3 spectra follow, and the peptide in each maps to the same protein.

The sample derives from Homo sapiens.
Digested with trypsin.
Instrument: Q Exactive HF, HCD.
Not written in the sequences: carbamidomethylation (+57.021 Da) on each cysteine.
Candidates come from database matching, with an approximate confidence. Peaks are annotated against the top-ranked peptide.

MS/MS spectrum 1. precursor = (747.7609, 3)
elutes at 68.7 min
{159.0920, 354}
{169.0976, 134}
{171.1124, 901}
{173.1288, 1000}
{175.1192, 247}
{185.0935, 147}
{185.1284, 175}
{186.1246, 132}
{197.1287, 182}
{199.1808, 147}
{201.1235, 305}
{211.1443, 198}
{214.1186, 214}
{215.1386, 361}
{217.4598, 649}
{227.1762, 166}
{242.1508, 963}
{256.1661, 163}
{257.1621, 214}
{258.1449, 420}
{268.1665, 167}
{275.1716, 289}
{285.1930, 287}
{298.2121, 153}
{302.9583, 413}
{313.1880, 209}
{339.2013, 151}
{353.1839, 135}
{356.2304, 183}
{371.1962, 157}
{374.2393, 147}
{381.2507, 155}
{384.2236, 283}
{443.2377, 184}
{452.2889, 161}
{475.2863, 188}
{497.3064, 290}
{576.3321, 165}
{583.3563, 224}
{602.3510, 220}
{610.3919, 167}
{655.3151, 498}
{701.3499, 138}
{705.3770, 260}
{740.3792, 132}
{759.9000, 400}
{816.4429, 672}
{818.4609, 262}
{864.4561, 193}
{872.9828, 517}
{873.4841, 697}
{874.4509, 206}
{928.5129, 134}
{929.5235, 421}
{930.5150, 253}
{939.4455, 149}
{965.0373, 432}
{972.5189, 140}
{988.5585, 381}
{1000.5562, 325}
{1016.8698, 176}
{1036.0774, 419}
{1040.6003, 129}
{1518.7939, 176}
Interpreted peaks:
- 173.1288: internal-TV-CO
- 242.1508: b3
- 171.1124: b2
- 873.4841: y15++ iso1
- 816.4429: y14++
- 872.9828: y15++
- 965.0373: y17++
- 929.5235: y16++
- 258.1449: y2-NH3
- 1036.0774: y19++
- 759.9000: y13++
- 988.5585: y9
- 1000.5562: y18++
- 201.1235: internal-TV
- 497.3064: b6
- 275.1716: y2
- 285.1930: a4
- 384.2236: b5
- 818.4609: y7
- 705.3770: y6
- 214.1186: internal-AAA
- 257.1621: y2-H2O
- 313.1880: b4
- 475.2863: y4
- 356.2304: y3-H2O
- 1518.7939: y13
- 185.1284: internal-LA
- 610.3919: b7
- 227.1762: internal-LL
- 576.3321: y5
- 256.1661: internal-LAA
- 298.2121: internal-ALL
- 199.1808: internal-LL-CO
- 374.2393: y3
- 186.1246: internal-KG
Proposed peptide: GLAAALLLCQNKGLLETTVQK
Probability correct: 99%

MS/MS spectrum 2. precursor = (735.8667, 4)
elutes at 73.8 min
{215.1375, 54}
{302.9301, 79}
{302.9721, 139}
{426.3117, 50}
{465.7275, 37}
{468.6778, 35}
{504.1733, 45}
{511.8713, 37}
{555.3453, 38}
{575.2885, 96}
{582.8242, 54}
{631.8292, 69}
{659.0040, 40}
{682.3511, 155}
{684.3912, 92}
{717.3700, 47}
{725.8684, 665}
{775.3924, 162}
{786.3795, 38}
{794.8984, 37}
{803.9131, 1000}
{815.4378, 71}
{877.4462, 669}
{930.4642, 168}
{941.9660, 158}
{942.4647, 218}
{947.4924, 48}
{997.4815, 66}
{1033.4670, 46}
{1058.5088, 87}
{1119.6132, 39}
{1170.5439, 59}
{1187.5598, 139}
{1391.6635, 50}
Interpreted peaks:
- 803.9131: y14++
- 877.4462: y15++
- 725.8684: y12++
- 942.4647: y16++ iso1
- 930.4642: b8
- 775.3924: y13++
- 941.9660: y16++
- 682.3511: y11++
- 1187.5598: b10
- 575.2885: y9++
- 684.3912: b6
- 1058.5088: b9
- 815.4378: b7
- 631.8292: y10++
- 997.4815: y17-NH3++
- 1170.5439: b10-NH3
- 215.1375: internal-TL
- 426.3117: b4
- 1391.6635: b12
- 1033.4670: y8-NH3
- 504.1733: internal-EMDQ
- 555.3453: b5
- 794.8984: y14-H2O++
- 465.7275: b8++
Proposed peptide: AKLLEEMDQEFGVSTLVEEEFGQRR
Probability correct: 99%

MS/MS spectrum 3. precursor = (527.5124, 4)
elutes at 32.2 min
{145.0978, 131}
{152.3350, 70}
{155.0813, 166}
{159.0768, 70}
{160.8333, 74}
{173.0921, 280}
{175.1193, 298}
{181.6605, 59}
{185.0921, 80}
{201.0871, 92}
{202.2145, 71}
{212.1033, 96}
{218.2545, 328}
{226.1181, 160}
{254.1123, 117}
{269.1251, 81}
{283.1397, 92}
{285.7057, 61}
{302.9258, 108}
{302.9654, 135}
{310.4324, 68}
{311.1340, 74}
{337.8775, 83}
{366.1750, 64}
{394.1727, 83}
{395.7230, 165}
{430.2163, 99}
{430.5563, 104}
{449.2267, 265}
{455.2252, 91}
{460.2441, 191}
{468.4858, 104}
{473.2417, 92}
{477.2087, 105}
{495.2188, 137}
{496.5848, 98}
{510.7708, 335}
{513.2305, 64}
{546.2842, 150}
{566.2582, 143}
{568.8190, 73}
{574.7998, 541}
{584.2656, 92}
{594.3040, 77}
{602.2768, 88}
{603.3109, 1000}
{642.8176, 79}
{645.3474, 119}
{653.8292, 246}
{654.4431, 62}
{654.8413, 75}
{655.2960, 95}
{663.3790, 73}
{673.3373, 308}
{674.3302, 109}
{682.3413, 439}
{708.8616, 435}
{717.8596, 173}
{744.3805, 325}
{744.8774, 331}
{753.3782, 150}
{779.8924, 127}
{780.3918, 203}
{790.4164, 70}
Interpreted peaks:
- 603.3109: y11++
- 574.7998: y10++
- 682.3413: y13++
- 708.8616: y14-H2O++
- 510.7708: y8++
- 744.8774: y15-NH3++
- 744.3805: y15-H2O++
- 673.3373: y13-H2O++
- 175.1193: y1
- 173.0921: a2
- 653.8292: y12++
- 780.3918: y16-NH3++
- 460.2441: y7++
- 717.8596: y14++
- 395.7230: y6++
- 226.1181: internal-QP
- 753.3782: y15++
- 546.2842: y9++
- 779.8924: y16-H2O++
- 645.3474: y5-NH3
- 254.1123: b3-H2O
- 655.2960: b8-H2O
- 584.2656: b7-H2O
- 201.0871: b2
- 455.2252: y13+++
- 602.2768: b7
- 594.3040: y11-H2O++
- 311.1340: b4-H2O
- 159.0768: internal-GT
- 513.2305: b6-H2O
Proposed peptide: EAAGTTAAAGTGGATEQPPRHR
Probability correct: 99%

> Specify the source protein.
U4/U6.U5 tri-snRNP-associated protein 1 (SART1, O43290).

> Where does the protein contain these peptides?
EAAGTTAAAGTGGATEQPPRHR (12-33), AKLLEEMDQEFGVSTLVEEEFGQRR (221-245), GLAAALLLCQNKGLLETTVQK (637-657).

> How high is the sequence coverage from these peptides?
They account for 68 of the protein's 800 residues (8%).